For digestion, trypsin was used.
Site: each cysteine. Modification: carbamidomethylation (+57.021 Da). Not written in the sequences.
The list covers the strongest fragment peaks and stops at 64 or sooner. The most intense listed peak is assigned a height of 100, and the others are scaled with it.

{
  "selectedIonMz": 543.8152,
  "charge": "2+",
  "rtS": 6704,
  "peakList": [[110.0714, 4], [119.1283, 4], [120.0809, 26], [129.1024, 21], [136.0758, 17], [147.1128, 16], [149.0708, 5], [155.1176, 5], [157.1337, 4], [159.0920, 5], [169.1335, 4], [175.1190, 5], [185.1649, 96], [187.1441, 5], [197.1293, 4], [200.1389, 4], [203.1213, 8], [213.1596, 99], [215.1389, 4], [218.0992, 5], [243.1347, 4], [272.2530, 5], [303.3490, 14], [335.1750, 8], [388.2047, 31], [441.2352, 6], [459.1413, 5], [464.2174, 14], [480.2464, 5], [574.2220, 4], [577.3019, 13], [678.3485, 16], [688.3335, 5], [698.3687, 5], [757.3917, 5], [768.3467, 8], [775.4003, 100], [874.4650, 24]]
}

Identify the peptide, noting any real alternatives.
VIVPTLEGMK
Reliability: high
Alternative assignments: nothing close

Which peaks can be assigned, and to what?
{"y1-H2O": 129.10, "y1": 147.11, "int VP-CO": 169.13, "a2": 185.16, "int TL-CO": 187.14, "int VP": 197.13, "b2": 213.16, "int TL": 215.14, "int LE": 243.13, "y3": 335.18, "y7++": 388.20, "int PTLE": 441.24, "y4": 464.22, "y5": 577.30, "y6": 678.35, "y7-H2O": 757.39, "y7": 775.40, "y8": 874.47}

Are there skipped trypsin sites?
No.